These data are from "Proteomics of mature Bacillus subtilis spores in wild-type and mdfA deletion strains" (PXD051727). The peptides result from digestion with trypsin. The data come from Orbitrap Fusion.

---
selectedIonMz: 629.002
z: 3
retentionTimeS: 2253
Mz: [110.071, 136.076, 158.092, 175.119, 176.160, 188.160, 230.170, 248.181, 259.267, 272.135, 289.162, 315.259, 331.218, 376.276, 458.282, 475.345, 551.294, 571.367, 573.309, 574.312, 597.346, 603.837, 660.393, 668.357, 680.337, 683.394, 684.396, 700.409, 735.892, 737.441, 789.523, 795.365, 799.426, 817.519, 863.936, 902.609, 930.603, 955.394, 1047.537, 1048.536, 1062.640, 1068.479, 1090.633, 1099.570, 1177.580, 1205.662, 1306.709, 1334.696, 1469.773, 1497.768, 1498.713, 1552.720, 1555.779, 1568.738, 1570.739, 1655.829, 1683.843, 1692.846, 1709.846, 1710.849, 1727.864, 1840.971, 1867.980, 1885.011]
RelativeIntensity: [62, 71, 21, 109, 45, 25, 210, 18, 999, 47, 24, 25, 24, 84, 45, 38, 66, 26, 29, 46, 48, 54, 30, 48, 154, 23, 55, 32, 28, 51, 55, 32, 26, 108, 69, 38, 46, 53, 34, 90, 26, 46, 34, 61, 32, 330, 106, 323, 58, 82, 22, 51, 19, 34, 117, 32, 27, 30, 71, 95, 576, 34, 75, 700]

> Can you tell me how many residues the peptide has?
The peptide is 11 residues long.

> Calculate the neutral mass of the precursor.
First m/z − 1.00728, then × 3: 1883.984 Da.

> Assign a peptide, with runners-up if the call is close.
1. [TMT6plex]-TK[TMT6plex]ELC[Carbamidomethyl]DEYVNR (confident)

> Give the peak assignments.
175.119: y1 +R
289.162: y2 +N
551.294: y4 +YV
680.337: y5 +E
795.365: y6 +D
955.394: y7 +C[Carbamidomethyl]
1068.479: y8 +L
331.218: b1 +[TMT6plex]-T
817.519: b3 +K[TMT6plex]E
930.603: b4 +L
1090.633: b5 +C[Carbamidomethyl]
1205.662: b6 +D
1334.696: b7 +E
1497.768: b8 +Y
158.092: y1-NH3
272.135: y2-NH3
789.523: a3
902.609: a4
1062.640: a5
1306.709: a7
1469.773: a8
136.076: immonium Y
230.170: tag ion

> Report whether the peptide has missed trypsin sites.
No cut occurred after K2, so the count is 1.

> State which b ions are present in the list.
b1, b3, b4, b5, b6, b7 and b8.

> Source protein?
Phosphoglucosamine mutase (glmM, O34824), residues 426 to 436.

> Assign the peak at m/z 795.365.
The ion observed at m/z 795.365 is y6. It represents the last 6 residues (DEYVNR), charge 1+.